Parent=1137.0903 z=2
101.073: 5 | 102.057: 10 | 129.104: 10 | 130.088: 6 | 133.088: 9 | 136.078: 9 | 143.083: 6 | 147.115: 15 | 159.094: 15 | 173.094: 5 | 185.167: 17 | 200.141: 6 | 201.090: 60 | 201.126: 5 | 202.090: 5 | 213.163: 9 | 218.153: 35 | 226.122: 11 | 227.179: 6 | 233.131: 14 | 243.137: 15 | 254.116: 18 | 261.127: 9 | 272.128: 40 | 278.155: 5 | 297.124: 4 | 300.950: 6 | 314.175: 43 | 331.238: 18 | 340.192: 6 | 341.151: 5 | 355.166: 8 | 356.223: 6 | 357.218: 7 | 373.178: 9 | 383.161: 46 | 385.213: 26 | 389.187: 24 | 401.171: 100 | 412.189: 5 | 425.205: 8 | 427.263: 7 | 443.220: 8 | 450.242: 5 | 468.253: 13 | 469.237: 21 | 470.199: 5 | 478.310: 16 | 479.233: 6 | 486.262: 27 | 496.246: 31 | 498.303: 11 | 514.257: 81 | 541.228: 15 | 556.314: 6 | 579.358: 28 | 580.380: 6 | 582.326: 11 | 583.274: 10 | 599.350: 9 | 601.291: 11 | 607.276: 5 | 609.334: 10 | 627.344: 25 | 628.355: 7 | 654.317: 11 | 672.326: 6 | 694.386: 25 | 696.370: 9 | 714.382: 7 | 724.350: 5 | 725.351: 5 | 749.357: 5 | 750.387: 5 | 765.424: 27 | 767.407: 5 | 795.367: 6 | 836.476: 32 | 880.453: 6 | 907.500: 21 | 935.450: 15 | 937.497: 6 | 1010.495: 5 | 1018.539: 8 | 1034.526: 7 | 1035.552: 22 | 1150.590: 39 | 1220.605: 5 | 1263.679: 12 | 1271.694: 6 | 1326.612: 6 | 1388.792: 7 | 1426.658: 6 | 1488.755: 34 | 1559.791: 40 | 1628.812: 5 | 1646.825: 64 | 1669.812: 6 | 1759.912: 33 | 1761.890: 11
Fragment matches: 147.115 -> y1 +K, 218.153 -> y2 +A, 331.238 -> y3 +I, 478.310 -> y4 +F, 579.358 -> y5 +T, 694.386 -> y6 +D, 765.424 -> y7 +A, 907.500 -> y9 +AA, 1035.552 -> y10 +Q, 1150.590 -> y11 +D, 1263.679 -> y12 +I, 696.370 -> y14 2+ +GA, 1488.755 -> y15 +N[-17.0265], 1559.791 -> y16 +A, 1646.825 -> y17 +S, 1759.912 -> y18 +L, 880.453 -> y18 2+, 201.090 -> b2 +EA, 272.128 -> b3 +A, 401.171 -> b4 +E, 514.257 -> b5 +I, 627.344 -> b6 +L, 714.382 -> b7 +S, 1010.495 -> b11, 129.104 -> y1-H2O, 130.088 -> y1-NH3, 200.141 -> y2-H2O, 201.126 -> y2-NH3, 1018.539 -> y10-NH3, 1628.812 -> y17-H2O, 254.116 -> b3-H2O, 383.161 -> b4-H2O, 496.246 -> b5-H2O, 609.334 -> b6-H2O, 767.407 -> b8-H2O, 1220.605 -> b13-H2O, 102.057 -> a1, 173.094 -> a2, 373.178 -> a4, 486.262 -> a5, 599.350 -> a6, 143.083 -> int. AA, 227.179 -> int. IL, 243.137 -> int. EI, 297.124 -> int. AN[-17.0265]GA, 314.175 -> int. AEI, 356.223 -> int. EIL, 385.213 -> int. AAEI, 427.263 -> int. AEIL, 101.073 -> imm. Q, 202.090 -> b2 iso1
Match: EAAEILSAN[-17.0265]GAIDQAAADTFIAK
Posterior probability: 0.65
Observed mass: 2272.166 Da

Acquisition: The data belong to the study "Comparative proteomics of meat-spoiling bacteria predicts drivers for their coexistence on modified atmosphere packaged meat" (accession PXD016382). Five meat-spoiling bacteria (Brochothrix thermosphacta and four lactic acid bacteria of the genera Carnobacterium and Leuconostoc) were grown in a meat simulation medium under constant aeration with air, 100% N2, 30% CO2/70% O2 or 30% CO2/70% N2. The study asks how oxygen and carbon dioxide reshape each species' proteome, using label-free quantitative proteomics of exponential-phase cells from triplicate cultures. The sample: material: bacterial cells; medium: meat simulation medium; time: exponential growth phase. The sample was digested using trypsin. Fragmentation: HCD; instrument: Q Exactive HF-X.